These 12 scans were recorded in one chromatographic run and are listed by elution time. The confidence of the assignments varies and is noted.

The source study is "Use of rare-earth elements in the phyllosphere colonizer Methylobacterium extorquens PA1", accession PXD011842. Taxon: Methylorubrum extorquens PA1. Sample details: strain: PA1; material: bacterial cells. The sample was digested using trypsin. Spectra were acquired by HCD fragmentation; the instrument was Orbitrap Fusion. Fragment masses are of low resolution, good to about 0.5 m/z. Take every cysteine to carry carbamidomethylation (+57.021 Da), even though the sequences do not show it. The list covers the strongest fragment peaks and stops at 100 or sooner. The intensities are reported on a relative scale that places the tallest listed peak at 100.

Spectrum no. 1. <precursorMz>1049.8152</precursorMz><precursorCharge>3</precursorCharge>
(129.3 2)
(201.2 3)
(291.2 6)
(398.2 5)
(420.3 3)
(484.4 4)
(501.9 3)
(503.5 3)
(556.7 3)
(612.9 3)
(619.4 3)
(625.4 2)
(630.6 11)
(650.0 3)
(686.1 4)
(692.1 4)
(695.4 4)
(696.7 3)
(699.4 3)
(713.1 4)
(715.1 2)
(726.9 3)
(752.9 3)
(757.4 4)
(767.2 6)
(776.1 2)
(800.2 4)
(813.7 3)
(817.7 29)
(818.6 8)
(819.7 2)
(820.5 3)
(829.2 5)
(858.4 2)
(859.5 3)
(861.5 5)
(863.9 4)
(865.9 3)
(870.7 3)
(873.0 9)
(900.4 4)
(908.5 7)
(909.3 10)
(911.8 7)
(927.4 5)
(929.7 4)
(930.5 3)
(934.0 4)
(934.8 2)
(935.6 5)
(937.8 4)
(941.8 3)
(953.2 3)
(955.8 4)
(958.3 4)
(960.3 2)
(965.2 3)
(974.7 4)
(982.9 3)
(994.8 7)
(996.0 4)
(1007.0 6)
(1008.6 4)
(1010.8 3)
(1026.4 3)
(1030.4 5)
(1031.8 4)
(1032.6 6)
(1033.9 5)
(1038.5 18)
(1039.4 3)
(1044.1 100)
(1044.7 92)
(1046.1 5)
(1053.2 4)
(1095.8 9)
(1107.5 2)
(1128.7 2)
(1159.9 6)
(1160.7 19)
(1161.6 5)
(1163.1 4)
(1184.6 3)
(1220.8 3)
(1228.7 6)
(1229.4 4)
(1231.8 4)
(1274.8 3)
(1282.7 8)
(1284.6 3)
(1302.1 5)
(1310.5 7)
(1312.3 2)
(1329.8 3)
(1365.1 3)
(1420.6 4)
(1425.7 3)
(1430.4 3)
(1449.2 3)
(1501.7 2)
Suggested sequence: EGNDLYHEMIESNVNKNPKENGGSAEGSK
Probability correct: 0.99
Modified residues: none | Precursor error: +0.9 ppm | Share of listed intensity explained: 26% | Cleavages seen: 7 of 28 | Protein match: ATP synthase subunit beta (atpD, A0A1S1P256) | Order not shown by the fragments: E1-H7, M9-E11, S12-N15, K16-N17, P18-A25, G27-K29
Assignments:
  1044.1 p-18^3
  1160.7 y12
  909.3 y18^2
  873.0 b15^2
  1095.8 y21^2
  291.2 y3
  829.2 b7
  1161.6 y12+i
  958.3 b8
  420.3 y4

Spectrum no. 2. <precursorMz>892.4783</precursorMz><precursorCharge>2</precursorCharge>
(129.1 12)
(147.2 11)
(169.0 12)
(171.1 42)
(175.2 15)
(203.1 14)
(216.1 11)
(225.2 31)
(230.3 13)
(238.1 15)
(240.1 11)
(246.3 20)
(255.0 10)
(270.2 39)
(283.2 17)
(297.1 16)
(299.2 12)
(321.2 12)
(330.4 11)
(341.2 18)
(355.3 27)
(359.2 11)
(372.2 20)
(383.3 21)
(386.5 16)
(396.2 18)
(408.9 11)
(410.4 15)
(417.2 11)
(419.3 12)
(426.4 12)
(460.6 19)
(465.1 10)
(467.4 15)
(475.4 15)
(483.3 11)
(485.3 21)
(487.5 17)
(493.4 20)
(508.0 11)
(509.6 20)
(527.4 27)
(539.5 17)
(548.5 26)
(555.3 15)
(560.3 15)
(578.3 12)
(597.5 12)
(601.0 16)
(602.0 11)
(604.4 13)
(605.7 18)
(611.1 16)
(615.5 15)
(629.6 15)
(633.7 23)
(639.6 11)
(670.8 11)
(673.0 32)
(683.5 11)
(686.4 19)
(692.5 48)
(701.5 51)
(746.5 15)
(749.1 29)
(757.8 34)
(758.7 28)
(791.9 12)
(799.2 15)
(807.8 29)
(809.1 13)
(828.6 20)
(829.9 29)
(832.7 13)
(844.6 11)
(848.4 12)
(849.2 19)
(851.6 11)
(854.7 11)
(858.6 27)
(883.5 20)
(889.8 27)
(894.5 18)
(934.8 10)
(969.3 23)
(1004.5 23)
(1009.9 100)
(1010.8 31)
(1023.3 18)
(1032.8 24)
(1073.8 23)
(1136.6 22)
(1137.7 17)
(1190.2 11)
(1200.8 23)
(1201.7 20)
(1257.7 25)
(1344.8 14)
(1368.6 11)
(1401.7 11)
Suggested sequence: VAVIGSGPAGM[Oxidation]AAAQQLAR
Probability correct: 0.99
Modified residues: oxidation on M11 | Precursor error: +0.6 ppm | Share of listed intensity explained: 33% | Cleavages seen: 14 of 18 | Order not shown by the fragments: V1-A2, P8-A9, G10-M11
Assignments:
  701.5 y15^2
  692.5 y15-18^2
  171.1 b2
  270.2 b3
  757.8 y16^2 or y7
  673.0 y14^2
  527.4 b6
  355.3 a4
  1257.7 y13
  1032.8 y10
  1200.8 y12
  383.3 b4
  246.3 y2
  1201.7 y12+i
  828.6 y8
  883.5 p-18^2
  686.4 y6
  341.2 y3-18
  487.5 y4
  601.0 y12^2
  175.2 y1
  615.5 y5
  629.6 y13^2
  1344.8 y14
  597.5 y5-18
  359.2 y3
  1401.7 y15

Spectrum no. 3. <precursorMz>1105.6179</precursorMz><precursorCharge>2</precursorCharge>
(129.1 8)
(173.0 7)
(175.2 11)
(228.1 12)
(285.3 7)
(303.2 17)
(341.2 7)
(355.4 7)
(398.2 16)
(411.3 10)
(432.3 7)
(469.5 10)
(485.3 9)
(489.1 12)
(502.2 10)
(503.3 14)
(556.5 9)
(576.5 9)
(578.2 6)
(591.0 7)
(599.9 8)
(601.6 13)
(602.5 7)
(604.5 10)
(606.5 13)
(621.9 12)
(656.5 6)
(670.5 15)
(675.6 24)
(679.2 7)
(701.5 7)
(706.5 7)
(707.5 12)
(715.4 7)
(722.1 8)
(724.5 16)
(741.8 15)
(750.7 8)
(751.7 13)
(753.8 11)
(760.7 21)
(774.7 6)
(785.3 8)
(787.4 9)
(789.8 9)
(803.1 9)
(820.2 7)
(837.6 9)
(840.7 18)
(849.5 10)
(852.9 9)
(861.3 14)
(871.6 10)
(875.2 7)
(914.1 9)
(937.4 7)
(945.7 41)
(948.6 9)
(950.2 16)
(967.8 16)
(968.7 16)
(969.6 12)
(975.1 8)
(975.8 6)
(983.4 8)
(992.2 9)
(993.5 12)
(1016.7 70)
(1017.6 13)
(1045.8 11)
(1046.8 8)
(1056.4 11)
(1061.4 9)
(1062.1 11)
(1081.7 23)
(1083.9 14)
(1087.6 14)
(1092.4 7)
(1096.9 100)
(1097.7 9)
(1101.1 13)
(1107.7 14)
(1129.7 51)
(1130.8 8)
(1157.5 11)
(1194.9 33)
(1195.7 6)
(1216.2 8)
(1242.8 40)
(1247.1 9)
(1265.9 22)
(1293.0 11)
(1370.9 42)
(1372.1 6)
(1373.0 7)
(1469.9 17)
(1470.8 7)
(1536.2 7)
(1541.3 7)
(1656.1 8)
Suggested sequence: VKQLSNAVQIIAGNVATAEGAR
Probability correct: 0.99
Modified residues: none | Precursor error: +1.5 ppm | Share of listed intensity explained: 52% | Cleavages seen: 18 of 21 | Protein match: Inosine-5'-monophosphate dehydrogenase (guaB, A0A1S1P243) | Order not shown by the fragments: Q3-L4, G13-N14, G20-A21
Assignments:
  1096.9 p-18^2
  1016.7 y11
  1129.7 y12
  1370.9 y14
  945.7 y10
  1242.8 y13
  1194.9 b11
  675.6 y7
  1081.7 b10
  1265.9 b12
  840.7 b8
  303.2 y3
  1469.9 y15
  968.7 b9
  724.5 b7-17
  670.5 b6
  503.3 y5
  1017.6 y11+i
  969.6 b9+i
  1056.4 y21^2
  175.2 y1
  604.5 y6
  871.6 y9-17 or y18^2
  469.5 b4
  992.2 y20^2
  556.5 b5
  983.4 b20^2 or y20-18^2
  1130.8 y12+i
  432.3 y4
  1470.8 y15+i
  1536.2 b15
  285.3 y3-18
  1195.7 b11+i
  774.7 y8

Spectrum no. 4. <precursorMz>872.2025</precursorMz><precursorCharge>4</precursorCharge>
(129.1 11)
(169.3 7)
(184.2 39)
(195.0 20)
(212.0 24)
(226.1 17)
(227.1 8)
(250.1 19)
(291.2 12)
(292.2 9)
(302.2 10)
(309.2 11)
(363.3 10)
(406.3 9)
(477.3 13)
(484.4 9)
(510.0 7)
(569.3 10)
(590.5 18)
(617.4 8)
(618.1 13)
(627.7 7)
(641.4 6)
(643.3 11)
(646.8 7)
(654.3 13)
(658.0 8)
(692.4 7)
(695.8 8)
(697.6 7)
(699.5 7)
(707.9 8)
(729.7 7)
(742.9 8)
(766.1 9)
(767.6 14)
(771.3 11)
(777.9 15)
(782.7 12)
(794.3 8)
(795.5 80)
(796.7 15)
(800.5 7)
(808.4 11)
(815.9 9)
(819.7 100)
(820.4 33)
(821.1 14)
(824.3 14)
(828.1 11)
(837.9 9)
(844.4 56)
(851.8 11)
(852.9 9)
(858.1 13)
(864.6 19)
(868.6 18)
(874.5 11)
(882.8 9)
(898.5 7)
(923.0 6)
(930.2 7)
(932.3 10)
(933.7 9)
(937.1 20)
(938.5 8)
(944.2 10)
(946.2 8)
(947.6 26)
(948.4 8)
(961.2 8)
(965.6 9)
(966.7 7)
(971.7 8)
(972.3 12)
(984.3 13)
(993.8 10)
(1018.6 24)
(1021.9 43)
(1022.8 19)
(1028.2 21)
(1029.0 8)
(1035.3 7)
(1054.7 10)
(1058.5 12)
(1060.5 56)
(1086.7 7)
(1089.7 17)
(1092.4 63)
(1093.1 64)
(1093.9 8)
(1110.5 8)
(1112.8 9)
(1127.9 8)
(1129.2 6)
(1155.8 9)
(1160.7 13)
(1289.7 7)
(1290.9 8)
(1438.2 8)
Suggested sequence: NPPPPAPPAPAPKPDPATIEKIEAAAGANDLAACR
Probability correct: 0.99
Modified residues: only the fixed ones | Precursor error: +1.0 ppm | Share of listed intensity explained: 28% | Cleavages seen: 14 of 34 | Protein match: Uncharacterized protein (KEC54_01875, A0AAX3WFX1) | Order not shown by the fragments: N1-P2, P4-A6, P7-K13, P14-D15, P16-E20, K21-I22, G27-A28, N29-D30, A32-R35
Assignments:
  819.7 y7
  1092.4 y33^3
  1021.9 y20^2
  184.2 a2
  947.6 y9
  1018.6 y10
  590.5 y5
  1089.7 y11
  1160.7 y12
  477.3 y4
  309.2 b3
  766.1 y15^2
  406.3 y3 or b4
  1127.9 y22^2
  971.7 y29^3
  948.4 y9+i
  1289.7 y13
  510.0 y10^2

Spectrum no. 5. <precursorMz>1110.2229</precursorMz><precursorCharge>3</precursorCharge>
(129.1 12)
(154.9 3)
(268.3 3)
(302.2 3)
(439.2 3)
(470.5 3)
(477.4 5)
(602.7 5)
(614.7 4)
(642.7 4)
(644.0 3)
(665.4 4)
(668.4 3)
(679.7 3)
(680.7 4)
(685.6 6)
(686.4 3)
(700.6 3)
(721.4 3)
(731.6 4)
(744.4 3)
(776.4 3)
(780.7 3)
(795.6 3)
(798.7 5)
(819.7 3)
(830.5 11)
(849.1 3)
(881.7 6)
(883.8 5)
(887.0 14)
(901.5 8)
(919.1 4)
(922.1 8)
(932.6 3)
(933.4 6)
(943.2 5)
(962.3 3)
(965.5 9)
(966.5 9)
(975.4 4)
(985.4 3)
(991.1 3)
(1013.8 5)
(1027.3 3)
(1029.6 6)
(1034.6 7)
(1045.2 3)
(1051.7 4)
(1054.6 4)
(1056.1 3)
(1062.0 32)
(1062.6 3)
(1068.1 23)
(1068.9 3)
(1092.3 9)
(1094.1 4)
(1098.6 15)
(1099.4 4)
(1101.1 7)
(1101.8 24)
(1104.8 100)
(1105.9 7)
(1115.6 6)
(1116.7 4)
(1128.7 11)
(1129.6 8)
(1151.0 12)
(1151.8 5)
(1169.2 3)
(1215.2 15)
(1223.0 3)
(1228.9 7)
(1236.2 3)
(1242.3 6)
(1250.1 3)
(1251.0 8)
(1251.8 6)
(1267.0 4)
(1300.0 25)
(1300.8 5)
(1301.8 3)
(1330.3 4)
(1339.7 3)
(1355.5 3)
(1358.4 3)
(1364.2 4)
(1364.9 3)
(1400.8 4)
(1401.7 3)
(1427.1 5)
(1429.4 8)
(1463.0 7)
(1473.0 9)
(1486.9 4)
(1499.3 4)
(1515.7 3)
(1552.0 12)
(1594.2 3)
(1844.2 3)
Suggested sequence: KVASSEEVAQVGTISANGDKEIGEMIAHAMQK
Probability correct: 0.99
Modified residues: none | Precursor error: +0.9 ppm | Share of listed intensity explained: 34% | Cleavages seen: 16 of 31 | Order not shown by the fragments: K1-A3, S4-E6, G12-I14, A16-E21, G23-M25, A29-Q31
Assignments:
  1062.0 b31^3
  1300.0 y25^2
  1098.6 y10-17 or b22-18^2
  129.1 y1-18
  1151.0 y22^2
  830.5 b8
  1128.7 b11
  965.5 y18^2
  1092.3 y21-18^2
  1129.6 b11+i
  922.1 y17^2
  901.5 b9
  1101.1 y21^2
  1228.9 y11
  1115.6 y10
  685.6 y6
  1029.6 b10
  477.4 y4
  798.7 y7
  731.6 b7
  1364.2 y26^2
  1486.9 b15
  1116.7 y10+i
  668.4 y6-17
  1358.4 b27^2
  686.4 y6+i
  1515.7 y29^2
  1250.1 y24^2
  1339.7 y12-18

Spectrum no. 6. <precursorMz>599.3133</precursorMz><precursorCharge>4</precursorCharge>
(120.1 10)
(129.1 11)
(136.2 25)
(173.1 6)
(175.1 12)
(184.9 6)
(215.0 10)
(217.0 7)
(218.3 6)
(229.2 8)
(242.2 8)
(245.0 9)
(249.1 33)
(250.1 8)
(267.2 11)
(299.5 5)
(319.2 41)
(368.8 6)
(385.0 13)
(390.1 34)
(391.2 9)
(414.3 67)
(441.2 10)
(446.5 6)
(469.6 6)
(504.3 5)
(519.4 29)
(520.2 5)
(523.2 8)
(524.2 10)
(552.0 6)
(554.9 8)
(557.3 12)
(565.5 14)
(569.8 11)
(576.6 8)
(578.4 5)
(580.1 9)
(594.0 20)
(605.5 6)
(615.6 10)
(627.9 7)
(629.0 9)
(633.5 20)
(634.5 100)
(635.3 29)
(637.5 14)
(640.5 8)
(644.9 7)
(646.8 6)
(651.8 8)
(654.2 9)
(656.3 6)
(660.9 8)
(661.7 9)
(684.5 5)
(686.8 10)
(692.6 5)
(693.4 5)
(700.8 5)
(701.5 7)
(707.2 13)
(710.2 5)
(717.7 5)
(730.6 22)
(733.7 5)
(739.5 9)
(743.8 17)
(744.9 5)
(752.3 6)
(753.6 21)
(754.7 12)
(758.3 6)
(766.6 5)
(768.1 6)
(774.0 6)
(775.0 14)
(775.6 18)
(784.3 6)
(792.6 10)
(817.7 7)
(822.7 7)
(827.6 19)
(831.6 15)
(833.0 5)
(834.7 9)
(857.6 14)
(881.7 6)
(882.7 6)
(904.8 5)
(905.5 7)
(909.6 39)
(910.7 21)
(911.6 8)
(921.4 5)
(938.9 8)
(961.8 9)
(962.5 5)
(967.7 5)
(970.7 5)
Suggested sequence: YITDRFLPDKAIDLVDEAGSR
Probability correct: 0.95
Modified residues: none | Precursor error: +0.6 ppm | Share of listed intensity explained: 40% | Cleavages seen: 11 of 20 | Protein match: Chaperone protein ClpB (clpB, B7L2I0) | Order not shown by the fragments: Y1-L7, P8-D9, K10-A11, G19-S20
Assignments:
  634.5 y6
  319.2 y3
  909.6 b7
  390.1 y4
  249.1 a2
  635.3 y6+i
  519.4 y5
  136.2 immonium Y
  910.7 b7+i
  743.8 y14^2
  831.6 b14^2
  637.5 y12^2
  775.0 b13^2
  175.1 y1
  120.1 immonium F
  441.2 b11^3
  961.8 y9
  391.2 y4+i
  938.9 b16^2
  717.7 b12^2
  520.2 y5+i

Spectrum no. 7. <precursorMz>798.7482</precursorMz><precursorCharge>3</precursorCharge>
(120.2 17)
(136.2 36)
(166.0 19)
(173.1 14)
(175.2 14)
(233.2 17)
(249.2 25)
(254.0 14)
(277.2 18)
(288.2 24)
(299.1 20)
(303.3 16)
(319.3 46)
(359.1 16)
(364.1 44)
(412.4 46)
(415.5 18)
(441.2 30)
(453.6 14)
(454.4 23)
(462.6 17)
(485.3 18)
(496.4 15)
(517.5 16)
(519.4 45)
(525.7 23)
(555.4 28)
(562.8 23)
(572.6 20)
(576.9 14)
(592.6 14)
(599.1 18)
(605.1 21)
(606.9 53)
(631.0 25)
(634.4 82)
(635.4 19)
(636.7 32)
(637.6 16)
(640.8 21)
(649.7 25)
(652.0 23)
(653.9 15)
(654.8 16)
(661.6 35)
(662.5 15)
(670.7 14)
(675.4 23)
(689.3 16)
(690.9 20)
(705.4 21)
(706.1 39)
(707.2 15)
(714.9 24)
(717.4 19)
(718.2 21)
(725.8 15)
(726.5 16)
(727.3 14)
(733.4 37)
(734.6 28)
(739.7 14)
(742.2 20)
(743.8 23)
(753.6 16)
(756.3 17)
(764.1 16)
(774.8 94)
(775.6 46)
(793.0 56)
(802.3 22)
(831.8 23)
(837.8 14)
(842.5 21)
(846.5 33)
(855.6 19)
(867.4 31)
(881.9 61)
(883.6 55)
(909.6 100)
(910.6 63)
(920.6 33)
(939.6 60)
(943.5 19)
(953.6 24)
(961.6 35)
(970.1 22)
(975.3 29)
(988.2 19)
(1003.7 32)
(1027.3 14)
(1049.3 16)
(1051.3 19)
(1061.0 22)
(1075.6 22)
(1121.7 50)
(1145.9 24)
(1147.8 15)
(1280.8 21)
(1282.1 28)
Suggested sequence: YITDRFLPDKAIDLVDEAGSR
Probability correct: 0.98
Modified residues: none | Precursor error: +0.0 ppm | Share of listed intensity explained: 31% | Cleavages seen: 11 of 20 | Protein match: Chaperone protein ClpB (clpB, B7L2I0) | Order not shown by the fragments: Y1-I2, T3-L7, P8-D9, K10-A11, E17-A18, G19-S20
Assignments:
  909.6 b7
  774.8 b13^2
  634.4 y6
  910.6 b7+i
  793.0 p-18^3
  1121.7 b9
  319.3 y3
  519.4 y5
  733.4 y7
  136.2 immonium Y
  961.6 y9
  846.5 y8
  441.2 b11^3
  249.2 a2
  831.8 b14^2
  652.0 b11-18^2
  635.4 y6+i
  277.2 b2
  120.2 immonium F
  175.2 y1

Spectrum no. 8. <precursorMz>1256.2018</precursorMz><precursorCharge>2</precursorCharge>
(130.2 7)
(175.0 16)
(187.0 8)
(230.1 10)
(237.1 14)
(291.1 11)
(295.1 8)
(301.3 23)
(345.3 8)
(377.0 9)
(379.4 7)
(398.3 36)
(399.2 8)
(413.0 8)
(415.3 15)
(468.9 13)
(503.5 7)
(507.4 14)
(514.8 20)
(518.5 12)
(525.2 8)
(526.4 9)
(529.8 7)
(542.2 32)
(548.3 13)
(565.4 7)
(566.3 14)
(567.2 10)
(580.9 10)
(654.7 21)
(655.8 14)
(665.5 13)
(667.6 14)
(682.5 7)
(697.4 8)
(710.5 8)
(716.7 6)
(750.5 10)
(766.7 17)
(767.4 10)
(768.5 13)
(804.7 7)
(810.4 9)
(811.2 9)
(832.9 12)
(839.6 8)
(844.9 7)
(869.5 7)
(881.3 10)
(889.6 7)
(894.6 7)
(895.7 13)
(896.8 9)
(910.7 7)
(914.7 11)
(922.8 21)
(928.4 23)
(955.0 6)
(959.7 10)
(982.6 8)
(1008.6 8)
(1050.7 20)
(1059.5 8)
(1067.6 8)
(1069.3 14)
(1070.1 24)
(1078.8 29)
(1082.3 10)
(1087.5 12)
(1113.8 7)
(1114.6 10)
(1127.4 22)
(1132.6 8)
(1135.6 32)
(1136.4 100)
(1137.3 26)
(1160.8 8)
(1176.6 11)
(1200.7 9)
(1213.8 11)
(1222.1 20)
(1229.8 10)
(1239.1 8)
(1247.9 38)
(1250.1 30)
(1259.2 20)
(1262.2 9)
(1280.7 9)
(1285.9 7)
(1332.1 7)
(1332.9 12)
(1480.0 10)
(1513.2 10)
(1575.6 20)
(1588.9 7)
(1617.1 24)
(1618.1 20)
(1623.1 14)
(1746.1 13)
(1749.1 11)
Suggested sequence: LKPGGTLVEPTSGNTGIALAFVAAAR
Probability correct: 0.90
Modified residues: none | Precursor error: +1.3 ppm | Share of listed intensity explained: 17% | Cleavages seen: 10 of 25 | Order not shown by the fragments: L1-K2, G4-L7, P10-S12, G13-N14, G16-I17, A18-A25
Assignments:
  1135.6 y24^2
  1617.1 y17
  1618.1 y17+i
  766.7 b8
  175.0 y1
  667.6 b7
  1623.1 b17
  1746.1 y18
  895.7 b9
  1087.5 y23^2
  526.4 a6
  896.8 b9+i
  1059.5 y11
  1160.8 y12
  379.4 b4-17
  889.6 y9
  1332.1 y14

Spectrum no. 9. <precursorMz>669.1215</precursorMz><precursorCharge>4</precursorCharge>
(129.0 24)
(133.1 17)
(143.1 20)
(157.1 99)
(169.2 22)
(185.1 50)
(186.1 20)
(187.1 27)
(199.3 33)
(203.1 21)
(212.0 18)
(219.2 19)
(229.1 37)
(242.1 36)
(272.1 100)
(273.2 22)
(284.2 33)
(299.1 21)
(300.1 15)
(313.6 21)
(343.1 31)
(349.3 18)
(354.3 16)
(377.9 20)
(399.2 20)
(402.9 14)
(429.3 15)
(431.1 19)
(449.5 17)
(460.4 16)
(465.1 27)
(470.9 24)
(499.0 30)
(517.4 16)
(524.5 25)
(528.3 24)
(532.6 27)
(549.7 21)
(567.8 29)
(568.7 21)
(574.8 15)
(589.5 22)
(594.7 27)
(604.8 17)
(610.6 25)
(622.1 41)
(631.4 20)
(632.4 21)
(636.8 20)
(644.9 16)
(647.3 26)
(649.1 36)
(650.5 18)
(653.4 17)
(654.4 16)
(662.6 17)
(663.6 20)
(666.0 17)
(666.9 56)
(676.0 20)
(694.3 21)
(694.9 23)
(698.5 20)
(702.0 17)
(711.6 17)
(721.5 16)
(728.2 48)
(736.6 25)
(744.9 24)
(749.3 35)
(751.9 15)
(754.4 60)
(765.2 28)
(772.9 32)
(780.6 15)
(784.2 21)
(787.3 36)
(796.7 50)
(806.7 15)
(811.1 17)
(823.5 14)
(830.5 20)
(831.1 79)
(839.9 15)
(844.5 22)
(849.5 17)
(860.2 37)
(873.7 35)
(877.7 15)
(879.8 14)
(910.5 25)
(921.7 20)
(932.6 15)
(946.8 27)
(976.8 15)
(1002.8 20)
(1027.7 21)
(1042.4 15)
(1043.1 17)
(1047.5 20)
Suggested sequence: AIIDVAAQFGGKNPDEAVAYLAALKK
Probability correct: 0.85
Lower-ranked matches: anything else (0.15)
Modified residues: none | Precursor error: +1.2 ppm | Share of listed intensity explained: 13% | Cleavages seen: 9 of 25 | Order not shown by the fragments: A1-I2, I3-Q8, F9-G10, G11-K12, P14-D15, A19-K26
Assignments:
  157.1 a2
  185.1 b2
  749.3 b15^2
  946.8 y18^2
  694.9 y13^2
  844.5 y16^2
  1047.5 y10
  849.5 b17^2
  751.9 y14^2
  877.7 y8

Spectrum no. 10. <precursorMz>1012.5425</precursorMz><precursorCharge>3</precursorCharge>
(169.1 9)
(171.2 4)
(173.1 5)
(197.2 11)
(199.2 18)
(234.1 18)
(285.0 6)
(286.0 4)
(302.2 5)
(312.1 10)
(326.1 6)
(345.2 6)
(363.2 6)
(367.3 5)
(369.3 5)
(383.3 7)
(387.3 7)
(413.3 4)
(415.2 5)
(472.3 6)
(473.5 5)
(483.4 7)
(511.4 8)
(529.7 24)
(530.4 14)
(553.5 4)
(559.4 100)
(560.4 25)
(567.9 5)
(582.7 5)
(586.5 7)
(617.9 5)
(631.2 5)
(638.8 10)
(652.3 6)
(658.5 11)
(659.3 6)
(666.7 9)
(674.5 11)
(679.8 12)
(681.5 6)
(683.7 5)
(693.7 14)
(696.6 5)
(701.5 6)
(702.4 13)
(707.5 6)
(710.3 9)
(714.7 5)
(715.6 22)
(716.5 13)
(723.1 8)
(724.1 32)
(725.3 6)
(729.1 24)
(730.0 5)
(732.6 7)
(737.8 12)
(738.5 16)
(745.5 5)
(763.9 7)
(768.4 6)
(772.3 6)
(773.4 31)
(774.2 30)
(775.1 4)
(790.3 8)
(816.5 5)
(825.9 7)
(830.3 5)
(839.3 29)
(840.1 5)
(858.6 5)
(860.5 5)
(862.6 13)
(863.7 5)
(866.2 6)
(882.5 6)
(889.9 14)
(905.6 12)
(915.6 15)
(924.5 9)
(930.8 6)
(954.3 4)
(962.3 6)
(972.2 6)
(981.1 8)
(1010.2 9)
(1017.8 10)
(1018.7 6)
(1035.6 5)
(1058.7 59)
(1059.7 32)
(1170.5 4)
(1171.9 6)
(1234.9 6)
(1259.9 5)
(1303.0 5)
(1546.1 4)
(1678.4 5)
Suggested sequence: VVIAGAGGAAHLPGMTAAMTSLPVFGVPVESK
Probability correct: 0.99
Modified residues: none | Precursor error: +2.4 ppm | Share of listed intensity explained: 48% | Cleavages seen: 18 of 31 | Protein match: N5-carboxyaminoimidazole ribonucleotide mutase (purE, A0A2N9AT94) | Order not shown by the fragments: I3-A4, G5-A6, G8-A9, A10-L12, P13-T16, S21-L22, P23-V24, P28-V29, S31-K32
Assignments:
  559.4 y5
  1058.7 y10
  1059.7 y10+i
  773.4 b18^2
  839.3 b19^2
  560.4 y5+i
  729.1 b17-18^2
  715.6 y7
  199.2 b2
  234.1 y2
  889.9 b20^2
  693.7 b16-18^2
  702.4 b16^2
  862.6 y8
  716.5 y7+i
  737.8 b17^2
  658.5 y6
  1010.2 y20^2
  511.4 b6
  483.4 a6
  383.3 b4
  345.2 y3-18
  363.2 y3
  1234.9 y25^2
  696.6 b9
  863.7 y8+i
  171.2 a2

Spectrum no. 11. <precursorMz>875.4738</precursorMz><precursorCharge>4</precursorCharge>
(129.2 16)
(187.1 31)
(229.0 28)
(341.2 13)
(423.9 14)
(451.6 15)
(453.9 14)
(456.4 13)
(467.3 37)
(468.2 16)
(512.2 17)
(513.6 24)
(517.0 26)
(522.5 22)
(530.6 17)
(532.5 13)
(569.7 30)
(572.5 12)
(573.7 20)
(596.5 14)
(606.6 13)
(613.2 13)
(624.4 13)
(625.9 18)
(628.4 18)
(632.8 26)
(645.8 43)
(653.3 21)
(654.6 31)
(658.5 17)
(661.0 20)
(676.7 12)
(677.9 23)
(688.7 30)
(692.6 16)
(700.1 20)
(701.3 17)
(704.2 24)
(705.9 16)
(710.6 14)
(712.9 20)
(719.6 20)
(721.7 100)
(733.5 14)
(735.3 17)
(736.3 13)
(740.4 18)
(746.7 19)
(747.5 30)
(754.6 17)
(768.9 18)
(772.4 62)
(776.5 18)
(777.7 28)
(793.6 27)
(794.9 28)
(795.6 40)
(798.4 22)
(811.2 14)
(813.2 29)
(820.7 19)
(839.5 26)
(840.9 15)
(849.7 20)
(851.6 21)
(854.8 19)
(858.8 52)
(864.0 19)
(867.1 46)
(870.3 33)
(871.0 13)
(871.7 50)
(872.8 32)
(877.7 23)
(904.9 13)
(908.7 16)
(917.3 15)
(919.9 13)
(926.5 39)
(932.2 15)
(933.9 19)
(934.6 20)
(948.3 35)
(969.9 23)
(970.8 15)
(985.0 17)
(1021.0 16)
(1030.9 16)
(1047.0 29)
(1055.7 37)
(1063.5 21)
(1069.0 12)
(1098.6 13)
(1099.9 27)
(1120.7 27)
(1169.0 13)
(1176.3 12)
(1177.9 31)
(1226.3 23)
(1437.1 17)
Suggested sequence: not identified

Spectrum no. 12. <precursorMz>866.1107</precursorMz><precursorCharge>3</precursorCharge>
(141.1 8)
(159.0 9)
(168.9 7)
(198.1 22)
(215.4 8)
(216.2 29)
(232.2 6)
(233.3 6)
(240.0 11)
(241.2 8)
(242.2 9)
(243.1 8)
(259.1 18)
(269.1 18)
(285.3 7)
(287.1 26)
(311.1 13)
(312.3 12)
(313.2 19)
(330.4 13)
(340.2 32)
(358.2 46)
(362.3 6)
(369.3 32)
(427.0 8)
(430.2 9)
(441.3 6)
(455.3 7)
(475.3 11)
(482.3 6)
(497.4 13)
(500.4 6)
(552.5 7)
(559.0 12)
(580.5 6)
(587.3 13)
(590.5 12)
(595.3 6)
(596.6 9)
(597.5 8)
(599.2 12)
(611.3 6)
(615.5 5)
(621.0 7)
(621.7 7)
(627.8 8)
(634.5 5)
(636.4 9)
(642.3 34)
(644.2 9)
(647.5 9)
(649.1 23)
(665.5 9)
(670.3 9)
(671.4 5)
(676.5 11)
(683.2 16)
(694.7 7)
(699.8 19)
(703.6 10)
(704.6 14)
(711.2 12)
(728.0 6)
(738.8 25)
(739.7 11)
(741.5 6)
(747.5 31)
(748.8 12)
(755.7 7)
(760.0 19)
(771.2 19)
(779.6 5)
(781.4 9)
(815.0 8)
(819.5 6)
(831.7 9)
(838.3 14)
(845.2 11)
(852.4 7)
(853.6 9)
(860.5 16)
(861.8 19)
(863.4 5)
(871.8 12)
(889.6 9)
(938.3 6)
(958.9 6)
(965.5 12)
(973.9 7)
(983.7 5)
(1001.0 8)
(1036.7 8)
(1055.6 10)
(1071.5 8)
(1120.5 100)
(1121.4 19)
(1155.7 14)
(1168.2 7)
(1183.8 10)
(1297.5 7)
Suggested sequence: ASGAAPAAAWIEGFLEDSGTVLIHGR
Probability correct: 0.99
Modified residues: none | Precursor error: +0.8 ppm | Share of listed intensity explained: 38% | Cleavages seen: 12 of 25 | Protein match: Uncharacterized protein (KEC54_08730, A0AAX3WJ37) | Order not shown by the fragments: A1-G3, W10-F14, L15-S18, G19-T20, G25-R26
Assignments:
  1120.5 y21^2
  358.2 b5
  369.3 y3
  340.2 b5-18
  747.5 y21^3
  216.2 b3
  287.1 b4
  649.1 y12^2
  198.1 b3-18
  269.1 b4-18
  860.5 p-18^3
  1155.7 y22^2
  965.5 y17^2
  676.5 y6-18
  427.0 y8^2
  141.1 b2-18
  1071.5 y20^2
  694.7 y6
  852.4 y8
  455.3 b6
  595.3 y5
  232.2 y2
  482.3 y4